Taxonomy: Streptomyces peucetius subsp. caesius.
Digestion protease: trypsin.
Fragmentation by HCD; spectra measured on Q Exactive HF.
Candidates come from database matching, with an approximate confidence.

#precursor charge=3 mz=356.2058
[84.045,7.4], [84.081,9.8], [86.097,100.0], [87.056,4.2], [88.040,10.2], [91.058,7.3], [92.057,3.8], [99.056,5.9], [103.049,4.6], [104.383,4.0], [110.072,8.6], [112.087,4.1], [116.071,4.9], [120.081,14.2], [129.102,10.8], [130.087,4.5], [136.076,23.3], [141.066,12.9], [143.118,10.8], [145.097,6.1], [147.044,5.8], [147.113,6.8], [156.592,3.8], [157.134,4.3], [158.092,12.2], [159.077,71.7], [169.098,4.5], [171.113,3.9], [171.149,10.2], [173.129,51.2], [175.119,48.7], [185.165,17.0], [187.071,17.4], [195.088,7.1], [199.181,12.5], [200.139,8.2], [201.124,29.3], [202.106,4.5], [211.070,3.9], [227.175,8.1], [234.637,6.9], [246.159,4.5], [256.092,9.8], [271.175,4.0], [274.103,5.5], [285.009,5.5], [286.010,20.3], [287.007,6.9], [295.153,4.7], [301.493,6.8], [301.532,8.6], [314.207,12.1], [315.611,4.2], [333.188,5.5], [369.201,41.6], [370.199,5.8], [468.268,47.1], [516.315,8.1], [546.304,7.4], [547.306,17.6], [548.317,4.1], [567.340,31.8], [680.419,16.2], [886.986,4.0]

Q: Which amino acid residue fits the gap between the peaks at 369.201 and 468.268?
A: The separation is 99.067, consistent with valine (V) at residue mass 99.068.

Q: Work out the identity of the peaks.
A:
| m/z | ion |
|---|---|
| 175.119 | y1 |
| 156.592 | y2(2+) |
| 369.201 | y3 |
| 468.268 | y4 |
| 234.637 | y4(2+) |
| 567.340 | y5 |
| 680.419 | y6 |
| 187.071 | b2 |
| 274.103 | b3 |
| 158.092 | y1-NH3 |
| 295.153 | y2-NH3 |
| 256.092 | b3-H2O |
| 88.040 | a1 |
| 159.077 | a2 |
| 173.129 | SL-CO internal |
| 195.088 | GH internal |
| 199.181 | LL-CO internal |
| 201.124 | SL internal |
| 227.175 | LL internal |
| 314.207 | SLL internal |
| 86.097 | immonium L/I |
| 110.072 | immonium H |
| 112.087 | immonium R-NH3 |

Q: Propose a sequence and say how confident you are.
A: DASLLVVGHR [almost certain]

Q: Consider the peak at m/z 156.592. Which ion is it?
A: At m/z 156.592: y2(2+), corresponding to the last 2 residues (HR), charge 2+.

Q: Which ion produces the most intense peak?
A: The signal at m/z 86.097 is annotated immonium L/I: the immonium ion of leucine or isoleucine.